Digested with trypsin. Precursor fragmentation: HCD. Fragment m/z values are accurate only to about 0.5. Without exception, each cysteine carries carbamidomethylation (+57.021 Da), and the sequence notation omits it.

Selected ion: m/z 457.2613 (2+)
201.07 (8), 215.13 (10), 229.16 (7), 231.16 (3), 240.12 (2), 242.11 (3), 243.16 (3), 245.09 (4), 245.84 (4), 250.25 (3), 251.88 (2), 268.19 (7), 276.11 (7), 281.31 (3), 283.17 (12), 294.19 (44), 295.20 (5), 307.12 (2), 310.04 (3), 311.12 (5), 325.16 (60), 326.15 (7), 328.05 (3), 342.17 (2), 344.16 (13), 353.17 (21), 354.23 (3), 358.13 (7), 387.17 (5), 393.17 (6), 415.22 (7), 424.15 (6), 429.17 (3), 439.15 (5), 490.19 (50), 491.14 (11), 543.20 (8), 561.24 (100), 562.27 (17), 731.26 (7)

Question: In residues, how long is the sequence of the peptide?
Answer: Number of residues: 9.

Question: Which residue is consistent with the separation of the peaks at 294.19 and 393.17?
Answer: Here the gap is 98.98, a match for valine (V) with its residue mass of 99.07.

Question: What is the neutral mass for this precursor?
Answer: The neutral mass is 912.508 Da, from (m/z − 1.00728) × 2.

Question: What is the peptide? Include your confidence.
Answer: [Gln->pyro-Glu]-QAGIAPVFK (confident)

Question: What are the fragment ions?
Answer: y_2+ at 294.19 | y_3+ at 393.17 | y_4+ at 490.19 | y_5+ at 561.24 | b_3+ at 240.12 | b_4+ at 353.17 | b_5+ at 424.15 | y_2-H2O+ at 276.11 | a_4+ at 325.16 | b_4+ isotope at 354.23 | y_4+ isotope at 491.14 | y_5+ isotope at 562.27

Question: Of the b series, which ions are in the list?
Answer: b3, b4 and b5.

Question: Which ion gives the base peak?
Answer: The peak at m/z 561.24 is assigned to y_5+, which represents the last 5 residues (APVFK), charge 1+.